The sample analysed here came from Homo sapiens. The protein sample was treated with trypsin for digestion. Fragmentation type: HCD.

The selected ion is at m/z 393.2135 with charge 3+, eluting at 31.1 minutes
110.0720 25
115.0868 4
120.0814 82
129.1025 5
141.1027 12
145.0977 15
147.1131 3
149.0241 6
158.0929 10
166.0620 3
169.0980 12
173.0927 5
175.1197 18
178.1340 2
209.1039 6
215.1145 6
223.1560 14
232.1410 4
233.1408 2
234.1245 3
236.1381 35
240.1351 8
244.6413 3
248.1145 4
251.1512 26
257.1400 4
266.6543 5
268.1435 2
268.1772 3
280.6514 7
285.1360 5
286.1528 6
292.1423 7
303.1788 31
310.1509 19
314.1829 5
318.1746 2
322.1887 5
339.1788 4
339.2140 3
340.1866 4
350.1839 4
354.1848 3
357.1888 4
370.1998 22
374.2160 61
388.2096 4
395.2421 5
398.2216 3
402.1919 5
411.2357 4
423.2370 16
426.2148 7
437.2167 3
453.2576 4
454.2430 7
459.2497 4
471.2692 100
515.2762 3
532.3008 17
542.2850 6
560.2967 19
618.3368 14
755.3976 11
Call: TAHLHFPAAGR
Estimated probability: 0.99
Modifications: none; Chemical formula: C53H80N18O13; Calculated monoisotopic mass: 1176.6152 Da; Error: +2.9 ppm; Intensity explained: 85%; Backbone bonds with an ion: 9 of 10; Source protein: von Willebrand factor A domain-containing protein 3B (VWA3B, Q502W6); Position in protein: 1246-1256; Protein's organism: Homo sapiens; Observed mass: 1176.619 Da
Assigned peaks: 175.12 = y1; 232.14 = y2; 303.18 = y3; 374.22 = y4; 471.27 = y5; 236.14 = y5++; 618.34 = y6; 755.40 = y7; 173.09 = b2; 310.15 = b3; 423.24 = b4; 560.30 = b5; 280.65 = b5++; 354.18 = b6++; 158.09 = y1-NH3; 215.11 = y2-NH3; 286.15 = y3-NH3; 357.19 = y4-NH3; 454.24 = y5-NH3; 292.14 = b3-H2O; 542.29 = b5-H2O; 145.10 = a2; 395.24 = a4; 532.30 = a5; 141.10 = PA-CO internal; 169.10 = PA internal; 209.10 = AH internal; 223.16 = HL-CO internal; 240.14 = PAA internal; 251.15 = HL internal; 257.14 = HF-CO internal; 285.14 = HF internal; 322.19 = AHL internal; 388.21 = HLH internal; 398.22 = LHF internal; 459.25 = AHLH internal; 110.07 = imm H; 120.08 = imm F